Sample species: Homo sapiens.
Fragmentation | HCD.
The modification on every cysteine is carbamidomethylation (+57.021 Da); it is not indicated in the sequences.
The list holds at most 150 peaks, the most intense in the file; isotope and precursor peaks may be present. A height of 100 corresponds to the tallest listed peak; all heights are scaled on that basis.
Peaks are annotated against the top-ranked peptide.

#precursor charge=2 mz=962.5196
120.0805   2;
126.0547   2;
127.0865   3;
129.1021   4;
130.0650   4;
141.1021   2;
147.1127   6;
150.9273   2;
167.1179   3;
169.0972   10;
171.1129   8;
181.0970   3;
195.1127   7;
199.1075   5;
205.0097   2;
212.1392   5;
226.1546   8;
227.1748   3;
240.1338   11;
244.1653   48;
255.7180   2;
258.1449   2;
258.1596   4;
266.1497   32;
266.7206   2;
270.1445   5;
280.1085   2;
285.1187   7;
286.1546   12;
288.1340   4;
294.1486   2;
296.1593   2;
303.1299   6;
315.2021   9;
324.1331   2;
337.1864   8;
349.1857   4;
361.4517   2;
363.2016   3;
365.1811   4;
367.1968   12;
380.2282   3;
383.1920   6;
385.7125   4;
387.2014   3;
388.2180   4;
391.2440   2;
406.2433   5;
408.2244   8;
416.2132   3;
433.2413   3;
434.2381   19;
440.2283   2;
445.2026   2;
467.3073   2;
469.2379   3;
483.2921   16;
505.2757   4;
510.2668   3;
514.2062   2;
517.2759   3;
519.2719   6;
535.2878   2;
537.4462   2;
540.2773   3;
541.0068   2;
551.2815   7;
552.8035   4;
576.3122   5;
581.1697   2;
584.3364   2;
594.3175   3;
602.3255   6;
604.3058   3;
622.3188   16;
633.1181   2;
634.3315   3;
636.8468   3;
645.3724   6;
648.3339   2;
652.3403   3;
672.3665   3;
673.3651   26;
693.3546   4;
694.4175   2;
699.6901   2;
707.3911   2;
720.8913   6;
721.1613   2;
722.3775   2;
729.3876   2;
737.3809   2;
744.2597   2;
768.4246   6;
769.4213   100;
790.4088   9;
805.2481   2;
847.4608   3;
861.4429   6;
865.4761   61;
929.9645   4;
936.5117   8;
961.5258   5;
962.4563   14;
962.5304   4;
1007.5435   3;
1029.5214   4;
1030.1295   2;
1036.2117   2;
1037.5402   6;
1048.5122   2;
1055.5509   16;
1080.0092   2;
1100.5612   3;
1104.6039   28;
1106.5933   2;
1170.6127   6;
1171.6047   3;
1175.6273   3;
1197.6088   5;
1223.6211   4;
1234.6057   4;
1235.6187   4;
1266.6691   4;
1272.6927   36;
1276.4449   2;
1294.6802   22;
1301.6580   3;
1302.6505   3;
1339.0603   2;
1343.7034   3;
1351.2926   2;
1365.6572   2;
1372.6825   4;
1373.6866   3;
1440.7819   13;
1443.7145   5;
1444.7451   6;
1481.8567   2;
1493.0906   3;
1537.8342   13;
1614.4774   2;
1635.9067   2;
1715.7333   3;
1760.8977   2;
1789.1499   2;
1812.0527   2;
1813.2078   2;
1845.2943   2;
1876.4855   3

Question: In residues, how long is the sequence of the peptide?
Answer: 20 residues long.

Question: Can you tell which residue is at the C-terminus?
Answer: K = lysine.

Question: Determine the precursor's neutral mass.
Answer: Result 1923.025 Da; calc: (m/z − 1.00728) × 2.

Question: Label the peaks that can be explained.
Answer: 147.1127 y1 +K; 244.1653 y2 +P; 315.2021 y3 +A; 483.2921 y5 +PA; 584.3364 y6 +T; 768.4246 y8 +PS; 865.4761 y9 +P; 936.5117 y10 +A; 1007.5435 y11 +A; 1104.6039 y12 +P; 552.8035 y12^2; 1272.6927 y14 +PA; 636.8468 y14^2; 672.3665 y15^2 +A; 1440.7819 y16 +P; 720.8913 y16^2; 1537.8342 y17 +P; 769.4213 y17^2; 286.1546 b2 +VW; 387.2014 b3 +T; 652.3403 b6 +PPA; 129.1021 y1-H2O; 226.1546 y2-H2O; 847.4608 y9-H2O; 634.3315 b6-H2O; 258.1596 a2; 141.1021 internal-PA-CO; 167.1179 internal-PP-CO; 169.0972 internal-PA; 171.1129 internal-TP-CO; 181.0970 internal-TP-H2O; 195.1127 internal-PP; 199.1075 internal-TP; 240.1338 internal-APA; 266.1497 internal-PPA; 270.1445 internal-TPA; 288.1340 internal-WT; 296.1593 internal-TPP; 337.1864 internal-PAPA; 363.2016 internal-PPAP; 367.1968 internal-TPPA; 383.1920 internal-PPST; 408.2244 internal-PAPAA; 434.2381 internal-PPAPA; 505.2757 internal-PAPAPA; 551.2815 internal-PPSTPA

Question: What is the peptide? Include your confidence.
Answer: {"VWTPPAPAPAAPPSTPAAPK": "99%"}

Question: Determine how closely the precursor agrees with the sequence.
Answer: The calculated value is m/z 962.5200, and the resulting error is -0.4 ppm.

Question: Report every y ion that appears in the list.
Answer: y1, y2, y3, y5, y6, y8, y9, y10, y11, y12, y14, y15, y16 and y17.

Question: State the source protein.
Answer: Reticulon-4 (RTN4, Q9NQC3), residues 158 to 177.